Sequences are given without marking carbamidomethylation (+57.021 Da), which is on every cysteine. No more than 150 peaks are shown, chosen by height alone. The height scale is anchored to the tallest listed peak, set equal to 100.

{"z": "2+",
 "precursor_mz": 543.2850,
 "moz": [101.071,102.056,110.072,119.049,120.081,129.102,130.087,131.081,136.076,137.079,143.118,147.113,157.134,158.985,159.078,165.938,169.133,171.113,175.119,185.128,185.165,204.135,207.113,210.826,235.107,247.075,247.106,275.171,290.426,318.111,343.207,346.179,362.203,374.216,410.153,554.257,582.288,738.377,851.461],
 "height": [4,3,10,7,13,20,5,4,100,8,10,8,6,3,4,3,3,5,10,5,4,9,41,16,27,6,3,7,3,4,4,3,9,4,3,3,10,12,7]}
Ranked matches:
- YALGVGYSAGK (0.99)
Calculated monoisotopic mass: 1084.5553 Da; Share of listed intensity explained: 73%; Observed mass: 1084.555 Da; Order not fixed by the main ion series: Y1-A2, G4-V5, G6-Y7
Labelled peaks:
- y1, 147.113
- y2, 204.135
- y3, 275.171
- y4, 362.203
- y6, 582.288
- y8, 738.377
- y9, 851.461
- b2, 235.107
- y1-H2O, 129.102
- y1-NH3, 130.087
- a2, 207.113
- int(SA-CO), 131.081
- int(LG-CO), 143.118
- int(AL-CO), 157.134
- int(SA), 159.078
- int(LG), 171.113
- int(AL), 185.128
- Y immonium, 136.076
- Y immonium iso1, 137.079

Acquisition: The sample was prepared from Cupriavidus necator H16. Conditions of this sample: strain: Re2058/pCB113 (derived from H16); material: promoter pull-down eluate from crude protein extract; medium: mineral salts medium with canola oil and urea; treatment: promoter DNA pull-down. Protease: trypsin. The mass spectrometer was Q Exactive HF. Where isotope peaks gave a fragment's charge, it was converted to its singly charged m/z.